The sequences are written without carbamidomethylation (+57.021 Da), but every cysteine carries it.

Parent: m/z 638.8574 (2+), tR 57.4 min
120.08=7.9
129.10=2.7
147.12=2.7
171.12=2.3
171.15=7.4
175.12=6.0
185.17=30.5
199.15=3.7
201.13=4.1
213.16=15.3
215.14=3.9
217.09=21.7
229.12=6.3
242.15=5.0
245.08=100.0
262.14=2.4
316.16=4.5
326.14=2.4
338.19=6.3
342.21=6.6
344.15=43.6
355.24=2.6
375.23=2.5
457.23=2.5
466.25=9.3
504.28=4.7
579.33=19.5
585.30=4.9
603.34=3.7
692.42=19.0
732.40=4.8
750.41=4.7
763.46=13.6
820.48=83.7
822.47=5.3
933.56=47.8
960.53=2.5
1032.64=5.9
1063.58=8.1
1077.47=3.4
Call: DEVLGAILQYR (prob. 99%)
Modified residues: none; Chemical formula: C57H93N15O18; Calculated monoisotopic mass: 1275.6823 Da; Error: +14.0 ppm; Explained intensity: 87%; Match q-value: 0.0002; Precursor neutral mass: 1275.700 Da; Order taken from the database: D1-E2
Ion assignments: 171.12 [internal LG] | 175.12 [y1] | 185.17 [internal VL-CO] | 201.13 [internal EV-CO] | 213.16 [internal VL] | 217.09 [a2] | 229.12 [internal EV] | 242.15 [internal LQ] | 245.08 [b2] | 316.16 [a3] | 326.14 [b3-H2O] | 338.19 [y2] | 342.21 [internal EVL] | 344.15 [b3] | 355.24 [internal ILQ] | 457.23 [b4] | 466.25 [y3] | 579.33 [y4] | 585.30 [b6] | 692.42 [y5] | 763.46 [y6] | 820.48 [y7] | 933.56 [y8] | 1032.64 [y9]

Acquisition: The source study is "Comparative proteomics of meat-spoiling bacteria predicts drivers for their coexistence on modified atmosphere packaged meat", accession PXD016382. Experimental condition: material: bacterial cells; medium: meat simulation medium; time: exponential growth phase. Proteolysis was carried out with trypsin. Spectra from Q Exactive HF-X, fragmentation method HCD.